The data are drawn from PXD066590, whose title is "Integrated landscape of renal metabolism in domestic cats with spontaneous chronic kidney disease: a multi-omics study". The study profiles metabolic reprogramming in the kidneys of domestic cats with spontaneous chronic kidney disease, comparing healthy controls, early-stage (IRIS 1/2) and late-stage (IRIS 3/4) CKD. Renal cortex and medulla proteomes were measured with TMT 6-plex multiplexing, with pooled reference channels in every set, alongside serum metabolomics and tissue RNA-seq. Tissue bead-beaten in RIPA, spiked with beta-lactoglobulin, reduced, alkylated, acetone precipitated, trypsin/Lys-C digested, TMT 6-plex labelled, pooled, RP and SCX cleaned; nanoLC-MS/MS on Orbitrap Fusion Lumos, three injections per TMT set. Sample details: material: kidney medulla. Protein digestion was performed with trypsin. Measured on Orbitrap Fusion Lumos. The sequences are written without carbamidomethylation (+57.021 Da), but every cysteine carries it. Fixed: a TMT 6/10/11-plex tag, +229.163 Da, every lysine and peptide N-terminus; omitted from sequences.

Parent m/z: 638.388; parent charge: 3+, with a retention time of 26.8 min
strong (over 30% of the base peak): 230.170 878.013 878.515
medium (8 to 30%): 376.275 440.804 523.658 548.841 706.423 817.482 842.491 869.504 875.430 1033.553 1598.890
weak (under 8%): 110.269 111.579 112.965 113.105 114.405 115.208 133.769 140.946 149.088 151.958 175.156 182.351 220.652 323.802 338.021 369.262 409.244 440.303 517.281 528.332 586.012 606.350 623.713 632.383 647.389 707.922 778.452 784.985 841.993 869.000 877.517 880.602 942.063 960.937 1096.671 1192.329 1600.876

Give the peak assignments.
y1 +K at 376.275; y3 +KF at 880.602; y3^2+ at 440.804; y5 +TD at 1096.671; y5^2+ at 548.841; y6^2+ +D at 606.350; y7^2+ +K at 784.985; y7^3+ at 523.658; b3 +DKD at 817.482; b3^2+ at 409.244; b5 +TD at 1033.553; b5^2+ at 517.281; precursor-H2O^3+ at 632.383; intact tag at 230.170

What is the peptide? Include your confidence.
DKDTDKFK (almost certain, 99%)